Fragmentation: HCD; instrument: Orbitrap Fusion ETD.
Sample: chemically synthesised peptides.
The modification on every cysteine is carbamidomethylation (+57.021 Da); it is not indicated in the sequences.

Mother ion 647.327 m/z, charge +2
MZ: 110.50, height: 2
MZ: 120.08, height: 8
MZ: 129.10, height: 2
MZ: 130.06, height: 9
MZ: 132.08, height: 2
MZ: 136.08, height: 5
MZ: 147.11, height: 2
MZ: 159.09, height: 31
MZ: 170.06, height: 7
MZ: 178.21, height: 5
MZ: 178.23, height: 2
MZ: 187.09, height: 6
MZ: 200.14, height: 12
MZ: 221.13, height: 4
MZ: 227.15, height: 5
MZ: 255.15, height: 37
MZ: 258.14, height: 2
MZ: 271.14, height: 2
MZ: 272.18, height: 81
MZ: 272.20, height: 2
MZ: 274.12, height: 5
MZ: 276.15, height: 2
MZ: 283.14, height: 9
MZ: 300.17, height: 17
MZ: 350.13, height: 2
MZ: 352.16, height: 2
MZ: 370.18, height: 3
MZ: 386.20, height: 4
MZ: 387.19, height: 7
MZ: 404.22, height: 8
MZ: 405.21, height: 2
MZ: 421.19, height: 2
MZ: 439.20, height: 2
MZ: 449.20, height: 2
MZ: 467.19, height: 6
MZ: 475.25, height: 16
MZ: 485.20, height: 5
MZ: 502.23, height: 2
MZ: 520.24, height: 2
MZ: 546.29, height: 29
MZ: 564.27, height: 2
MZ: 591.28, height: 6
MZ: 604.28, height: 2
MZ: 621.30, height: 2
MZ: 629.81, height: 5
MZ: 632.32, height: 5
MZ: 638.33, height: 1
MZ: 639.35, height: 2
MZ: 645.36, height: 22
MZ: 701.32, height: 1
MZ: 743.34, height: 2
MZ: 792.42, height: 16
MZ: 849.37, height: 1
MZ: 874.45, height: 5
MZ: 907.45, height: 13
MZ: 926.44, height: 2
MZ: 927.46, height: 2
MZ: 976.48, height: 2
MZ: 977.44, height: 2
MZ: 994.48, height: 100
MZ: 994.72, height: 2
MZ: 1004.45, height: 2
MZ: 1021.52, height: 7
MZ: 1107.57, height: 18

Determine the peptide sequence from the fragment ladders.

The precursor has m/z 647.327 and charge 2+, which gives a neutral mass of 1292.639 Da.

The y series goes from the C-terminus, and its starting value is water plus a proton (19.018):
y1 147.11: +128.09 = K
y2 276.15: +129.04 = E
y3 404.22: +128.07 = Q
y4 475.25: +71.03 = A
y5 546.29: +71.04 = A
y6 645.36: +99.07 = V
y7 792.42: +147.06 = F
y8 907.45: +115.03 = D
y9 994.48: +87.03 = S
y10 1107.57: +113.09 = L/I
Taking the last y ion from MH+ leaves 186.08 = W

b ladder, read from the N-terminal end, beginning with a proton (1.007):
b2 300.17: +299.16 = possibly L/I + W
b4 502.23: +202.06 = possibly A + M, or D + S

For the matched peptide, WLSDFVAAQEK, the calculated mass is 1292.640 Da. Telling L from I takes more than these masses.

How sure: high
Peak labels:
- 994.48: y9
- 272.18: a2
- 159.09: immonium W
- 546.29: y5
- 645.36: y6
- 1107.57: y10
- 300.17: b2
- 475.25: y4
- 792.42: y7
- 907.45: y8
- 404.22: y3
- 120.08: immonium F
- 386.20: y3-H2O
- 147.11: y1
- 976.48: y9-H2O
- 350.13: internal-SDF
- 502.23: b4
- 271.14: internal-AAQ
- 276.15: y2
- 258.14: y2-H2O
- 449.20: internal-SDFV
- 129.10: y1-H2O
- 405.21: y3 isotope
- 977.44: y9-NH3
- 638.33: precursor-H2O^2+
Further peaks fit a co-eluting peptide: LCFLEPTSEAK, charge 2, m/z 647.82; its peaks: b2 274.12, b3 421.19, y6 632.32, y8 874.45, y9 1021.52